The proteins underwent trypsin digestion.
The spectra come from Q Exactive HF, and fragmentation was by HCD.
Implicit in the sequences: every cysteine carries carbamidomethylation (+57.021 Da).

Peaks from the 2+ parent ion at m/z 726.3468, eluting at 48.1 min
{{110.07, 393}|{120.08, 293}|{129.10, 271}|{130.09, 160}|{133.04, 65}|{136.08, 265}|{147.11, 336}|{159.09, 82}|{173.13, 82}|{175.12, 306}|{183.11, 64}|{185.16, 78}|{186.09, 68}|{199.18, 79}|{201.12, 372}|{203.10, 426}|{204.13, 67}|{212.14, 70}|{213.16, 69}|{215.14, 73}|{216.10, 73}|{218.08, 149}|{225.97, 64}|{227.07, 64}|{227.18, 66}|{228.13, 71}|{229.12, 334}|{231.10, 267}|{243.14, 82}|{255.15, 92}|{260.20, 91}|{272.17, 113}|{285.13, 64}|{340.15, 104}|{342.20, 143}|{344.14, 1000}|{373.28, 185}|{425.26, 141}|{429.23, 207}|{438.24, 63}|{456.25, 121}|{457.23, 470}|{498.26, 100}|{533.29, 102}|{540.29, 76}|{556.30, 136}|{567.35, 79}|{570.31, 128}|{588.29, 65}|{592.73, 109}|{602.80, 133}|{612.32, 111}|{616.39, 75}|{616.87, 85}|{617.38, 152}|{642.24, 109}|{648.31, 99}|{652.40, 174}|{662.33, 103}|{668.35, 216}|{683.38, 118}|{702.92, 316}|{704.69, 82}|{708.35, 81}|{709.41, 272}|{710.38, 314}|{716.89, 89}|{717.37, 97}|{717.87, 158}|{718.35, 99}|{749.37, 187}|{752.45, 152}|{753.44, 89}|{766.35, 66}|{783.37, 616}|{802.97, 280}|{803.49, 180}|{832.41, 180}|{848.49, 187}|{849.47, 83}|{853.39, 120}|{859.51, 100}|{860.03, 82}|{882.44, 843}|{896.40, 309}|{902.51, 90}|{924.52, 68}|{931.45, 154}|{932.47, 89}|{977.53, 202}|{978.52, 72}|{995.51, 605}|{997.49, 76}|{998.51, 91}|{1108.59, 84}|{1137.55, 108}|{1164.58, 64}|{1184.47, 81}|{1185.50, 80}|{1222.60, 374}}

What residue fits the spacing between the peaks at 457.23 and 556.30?
That is a gap of 99.07, so it matches valine (V) (residue mass 99.07).

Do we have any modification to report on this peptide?
Yes, namely oxidation on M6.

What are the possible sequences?
DIDLVM[Oxidation]SEGLGMR, 99%

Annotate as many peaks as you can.
344.14  b3
457.23  b4
201.12  a2
229.12  b2
896.40  y8
175.12  y1
429.23  a4
749.37  y7
556.30  b5
662.33  y6
533.29  y5